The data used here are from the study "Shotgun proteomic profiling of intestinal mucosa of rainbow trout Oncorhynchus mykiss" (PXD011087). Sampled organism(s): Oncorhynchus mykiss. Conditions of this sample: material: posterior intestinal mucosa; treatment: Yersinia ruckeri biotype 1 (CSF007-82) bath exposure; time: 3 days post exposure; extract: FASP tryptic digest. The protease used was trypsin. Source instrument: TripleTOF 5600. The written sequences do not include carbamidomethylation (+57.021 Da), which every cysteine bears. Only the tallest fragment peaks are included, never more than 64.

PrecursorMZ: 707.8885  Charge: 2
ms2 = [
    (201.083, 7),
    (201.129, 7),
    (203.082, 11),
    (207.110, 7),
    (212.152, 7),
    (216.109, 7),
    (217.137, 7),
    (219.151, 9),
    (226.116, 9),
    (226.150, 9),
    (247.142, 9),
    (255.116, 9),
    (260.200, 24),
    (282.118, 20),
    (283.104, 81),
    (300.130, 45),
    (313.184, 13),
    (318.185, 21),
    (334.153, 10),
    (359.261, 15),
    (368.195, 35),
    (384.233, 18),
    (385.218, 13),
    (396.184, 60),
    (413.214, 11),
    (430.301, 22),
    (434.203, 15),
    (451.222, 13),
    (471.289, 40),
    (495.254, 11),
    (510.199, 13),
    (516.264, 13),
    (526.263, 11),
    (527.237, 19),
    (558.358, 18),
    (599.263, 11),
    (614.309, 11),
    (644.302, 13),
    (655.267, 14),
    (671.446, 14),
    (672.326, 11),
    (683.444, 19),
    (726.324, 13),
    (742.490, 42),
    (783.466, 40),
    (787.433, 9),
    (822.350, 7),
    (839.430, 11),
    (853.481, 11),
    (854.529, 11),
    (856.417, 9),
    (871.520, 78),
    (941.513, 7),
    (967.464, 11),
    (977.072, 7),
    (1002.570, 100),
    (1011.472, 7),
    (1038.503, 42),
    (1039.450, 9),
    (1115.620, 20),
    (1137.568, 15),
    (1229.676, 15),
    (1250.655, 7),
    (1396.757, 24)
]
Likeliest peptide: QGNLMEALQAVLK
Match confidence: near certain, 99%
Could also be: none in contention
Elemental formula: C61H107N17O19S | Calculated mass: 1413.7650 Da | Error: -1.8 ppm | Intensity explained: 56% | Bonds covered: 10 of 12 | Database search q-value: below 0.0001 | Precursor neutral mass: 1413.762 Da | Residues the ladder does not order: Q1-G2, L12-K13
Fragment assignments:
1002.570: y9
283.104: b3-NH3
871.520: y8
396.184: b4-NH3
300.130: b3
742.490: y7
1038.503: b10-H2O
260.200: y2
430.301: y4
282.118: b3-H2O
527.237: b5-NH3
558.358: y5
359.261: y3
1137.568: b11-H2O
1229.676: y11
671.446: y6
726.324: b7-H2O
313.184: internal ALQ
385.218: a4
413.214: b4
967.464: b9-H2O
1250.655: b12-H2O